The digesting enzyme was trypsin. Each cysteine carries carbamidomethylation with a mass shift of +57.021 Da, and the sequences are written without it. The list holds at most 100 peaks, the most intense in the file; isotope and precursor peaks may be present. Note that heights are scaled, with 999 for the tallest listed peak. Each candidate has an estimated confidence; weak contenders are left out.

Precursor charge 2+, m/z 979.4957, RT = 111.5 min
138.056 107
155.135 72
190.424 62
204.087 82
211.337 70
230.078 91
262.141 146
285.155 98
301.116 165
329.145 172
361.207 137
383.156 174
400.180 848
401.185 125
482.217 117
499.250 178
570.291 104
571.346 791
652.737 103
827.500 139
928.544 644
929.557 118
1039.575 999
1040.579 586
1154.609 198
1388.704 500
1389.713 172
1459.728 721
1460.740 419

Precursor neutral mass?
1956.977 Da; that is (m/z − 1.00728) times 2.

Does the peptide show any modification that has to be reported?
Modifications to report: none.

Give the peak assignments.
230.08 int. DN
262.14 y2
285.16 int. NAV
301.12 int. DNA
329.15 b3
361.21 y3
383.16 b4-NH3
400.18 b4
401.19 b4 M+1
482.22 b5-NH3
499.25 b5
570.29 b6
571.35 y5
827.50 y7
1039.58 y9
1040.58 y9 M+1
1154.61 y10
1388.70 y12
1389.71 y12 M+1
1459.73 y13
1460.74 y13 M+1

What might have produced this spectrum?
VDNAVASFDPDQKPIVDK
How sure: very high, 99%